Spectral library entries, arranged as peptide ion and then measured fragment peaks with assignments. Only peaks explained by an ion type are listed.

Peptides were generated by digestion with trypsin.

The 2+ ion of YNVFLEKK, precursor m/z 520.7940
275.208 [17.6] [y2+],
390.203 [11.4] [int FLE],
438.741 [16.9] [b7-H2O++],
517.334 [58.3] [y4+],
664.404 [100.0] [y5+],
763.467 [65.2] [y6+],
877.520 [27.6] [y7+]
Confidence: very likely, 95%

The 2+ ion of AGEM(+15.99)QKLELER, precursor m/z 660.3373
405.144 [28.3] [b4+],
531.775 [38.9] [y8++],
546.285 [27.0] [y4+],
587.294 [24.4] [y9-H2O++],
641.358 [17.6] [y5-H2O+],
651.331 [32.5] [parent-H2O++],
787.461 [100.0] [y6+],
898.497 [49.5] [y7-NH3+],
903.406 [33.6] [b8+],
915.523 [86.5] [y7+]
Confidence: near certain, 99%